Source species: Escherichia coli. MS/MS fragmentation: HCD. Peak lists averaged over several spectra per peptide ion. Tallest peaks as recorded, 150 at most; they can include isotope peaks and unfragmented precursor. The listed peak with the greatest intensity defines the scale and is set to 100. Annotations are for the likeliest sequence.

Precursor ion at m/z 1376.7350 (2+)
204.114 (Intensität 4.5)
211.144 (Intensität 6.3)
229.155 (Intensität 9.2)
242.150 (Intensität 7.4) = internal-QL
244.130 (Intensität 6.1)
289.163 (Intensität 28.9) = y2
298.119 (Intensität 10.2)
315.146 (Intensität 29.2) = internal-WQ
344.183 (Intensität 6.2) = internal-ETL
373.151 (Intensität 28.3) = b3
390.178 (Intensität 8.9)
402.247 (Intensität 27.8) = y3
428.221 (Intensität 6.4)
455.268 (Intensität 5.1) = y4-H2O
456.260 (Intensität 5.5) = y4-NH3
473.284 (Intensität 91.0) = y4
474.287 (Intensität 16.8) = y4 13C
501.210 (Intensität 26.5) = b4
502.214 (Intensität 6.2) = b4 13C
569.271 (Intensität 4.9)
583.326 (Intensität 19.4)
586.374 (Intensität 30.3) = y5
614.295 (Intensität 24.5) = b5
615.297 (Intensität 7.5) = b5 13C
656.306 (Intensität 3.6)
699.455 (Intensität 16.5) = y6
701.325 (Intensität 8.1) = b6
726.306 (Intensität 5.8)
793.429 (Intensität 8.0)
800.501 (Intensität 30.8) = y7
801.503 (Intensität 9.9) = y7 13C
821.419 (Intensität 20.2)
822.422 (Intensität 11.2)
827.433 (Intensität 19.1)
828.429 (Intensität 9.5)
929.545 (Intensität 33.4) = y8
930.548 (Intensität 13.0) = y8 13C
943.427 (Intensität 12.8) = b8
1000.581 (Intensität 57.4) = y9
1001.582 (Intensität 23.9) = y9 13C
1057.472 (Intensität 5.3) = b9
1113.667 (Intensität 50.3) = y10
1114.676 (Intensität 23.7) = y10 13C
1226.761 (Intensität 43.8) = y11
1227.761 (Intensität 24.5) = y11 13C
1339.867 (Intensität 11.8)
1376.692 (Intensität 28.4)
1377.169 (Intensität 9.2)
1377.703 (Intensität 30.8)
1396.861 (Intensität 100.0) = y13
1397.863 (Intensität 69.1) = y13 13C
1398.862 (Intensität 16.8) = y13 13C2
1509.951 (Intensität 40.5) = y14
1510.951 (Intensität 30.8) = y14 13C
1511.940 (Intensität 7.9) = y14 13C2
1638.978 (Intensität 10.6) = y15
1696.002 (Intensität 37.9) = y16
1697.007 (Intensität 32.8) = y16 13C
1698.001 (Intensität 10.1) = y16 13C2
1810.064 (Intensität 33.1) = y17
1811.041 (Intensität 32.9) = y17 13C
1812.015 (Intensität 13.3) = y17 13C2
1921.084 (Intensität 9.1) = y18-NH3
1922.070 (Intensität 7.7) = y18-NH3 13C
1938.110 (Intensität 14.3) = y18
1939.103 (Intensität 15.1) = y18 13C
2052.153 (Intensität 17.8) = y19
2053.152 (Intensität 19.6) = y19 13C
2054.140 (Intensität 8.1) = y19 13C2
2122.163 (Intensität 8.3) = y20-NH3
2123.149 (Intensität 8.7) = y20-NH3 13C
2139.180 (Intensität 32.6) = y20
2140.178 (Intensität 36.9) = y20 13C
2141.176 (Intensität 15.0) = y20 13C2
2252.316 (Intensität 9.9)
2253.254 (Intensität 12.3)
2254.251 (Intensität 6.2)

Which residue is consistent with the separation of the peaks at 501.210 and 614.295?
The gap equals 113.085 and corresponds to leucine or isoleucine (L/I), which has a residue mass of 113.084.

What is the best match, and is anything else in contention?
DAWQLSNQNGEIGLLLAETLIALNR, probability 99%

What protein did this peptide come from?
Chaperedoxin (cnoX, P77395), residues 139 to 163.